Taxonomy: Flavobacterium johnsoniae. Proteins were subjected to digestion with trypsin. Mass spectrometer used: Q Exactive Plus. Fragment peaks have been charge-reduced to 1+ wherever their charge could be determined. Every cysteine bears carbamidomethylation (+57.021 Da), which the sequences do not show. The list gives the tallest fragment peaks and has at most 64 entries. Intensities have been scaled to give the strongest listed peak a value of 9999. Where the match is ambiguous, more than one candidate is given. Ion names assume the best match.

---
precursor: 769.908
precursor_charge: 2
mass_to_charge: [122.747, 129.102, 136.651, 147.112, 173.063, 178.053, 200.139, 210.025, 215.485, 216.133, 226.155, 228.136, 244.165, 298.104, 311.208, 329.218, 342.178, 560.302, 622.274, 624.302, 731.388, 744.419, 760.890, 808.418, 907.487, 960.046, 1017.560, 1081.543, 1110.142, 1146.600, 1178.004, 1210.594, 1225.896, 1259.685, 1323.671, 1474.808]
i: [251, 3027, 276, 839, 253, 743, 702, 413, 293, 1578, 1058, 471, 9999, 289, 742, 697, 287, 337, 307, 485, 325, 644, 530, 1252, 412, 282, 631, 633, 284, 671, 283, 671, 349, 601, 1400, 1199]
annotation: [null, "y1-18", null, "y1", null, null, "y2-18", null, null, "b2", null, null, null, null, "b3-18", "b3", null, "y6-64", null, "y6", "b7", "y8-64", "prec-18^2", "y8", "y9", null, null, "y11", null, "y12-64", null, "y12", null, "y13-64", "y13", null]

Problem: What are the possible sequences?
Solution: SKLESSVAITTM[+15.9949]GAK
Probability correct: 0.99

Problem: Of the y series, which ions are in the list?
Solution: y1, y6, y8, y9, y11, y12 and y13.